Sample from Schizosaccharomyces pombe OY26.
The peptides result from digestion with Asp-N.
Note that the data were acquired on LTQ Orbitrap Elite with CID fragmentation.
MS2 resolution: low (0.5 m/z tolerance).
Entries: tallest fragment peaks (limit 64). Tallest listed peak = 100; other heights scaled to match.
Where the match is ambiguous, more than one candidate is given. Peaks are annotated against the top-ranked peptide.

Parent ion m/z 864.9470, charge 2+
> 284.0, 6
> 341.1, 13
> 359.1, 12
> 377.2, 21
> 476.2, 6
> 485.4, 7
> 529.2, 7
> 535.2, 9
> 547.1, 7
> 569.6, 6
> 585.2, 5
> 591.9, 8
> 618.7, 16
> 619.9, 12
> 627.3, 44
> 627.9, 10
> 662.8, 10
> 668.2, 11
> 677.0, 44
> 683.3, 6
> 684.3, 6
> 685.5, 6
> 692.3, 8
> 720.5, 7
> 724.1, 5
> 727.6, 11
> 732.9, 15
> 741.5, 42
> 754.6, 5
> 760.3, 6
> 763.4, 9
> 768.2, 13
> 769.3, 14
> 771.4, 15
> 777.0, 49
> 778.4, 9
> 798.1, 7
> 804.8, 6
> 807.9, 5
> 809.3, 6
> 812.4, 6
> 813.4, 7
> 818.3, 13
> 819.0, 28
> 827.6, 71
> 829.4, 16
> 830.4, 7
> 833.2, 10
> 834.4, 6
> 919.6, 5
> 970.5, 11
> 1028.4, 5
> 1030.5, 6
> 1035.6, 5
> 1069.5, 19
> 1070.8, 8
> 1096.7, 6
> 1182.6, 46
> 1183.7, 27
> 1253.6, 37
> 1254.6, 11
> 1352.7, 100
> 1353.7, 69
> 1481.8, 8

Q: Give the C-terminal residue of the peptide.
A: G, glycine.

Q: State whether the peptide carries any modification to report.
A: No, nothing to report.

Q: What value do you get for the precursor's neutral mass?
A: 1727.879 Da, i.e. (m/z − 1.00728) × 2.

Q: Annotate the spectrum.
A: 377.2 is y4; 476.2 is y5 +V; 547.1 is y6 +A; 807.9 is y17²⁺; 485.4 is b5; 970.5 is b10; 1069.5 is b11 +V; 535.2 is b11²⁺; 1182.6 is b12 +L; 591.9 is b12²⁺; 1253.6 is b13 +A; 627.3 is b13²⁺; 1352.7 is b14 +V; 677.0 is b14²⁺; 1481.8 is b15 +E; 741.5 is b15²⁺; 777.0 is b16²⁺ +A; 827.6 is b17²⁺ +T; 359.1 is y4-H2O; 529.2 is y6-H2O; 683.3 is b7-NH3; 1183.7 is b12 M+1; 1254.6 is b13 M+1; 1353.7 is b14 M+1

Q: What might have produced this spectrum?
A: DGNVVTNGGRVLAVEATG
Est. probability: 99%
Lower-ranked matches: none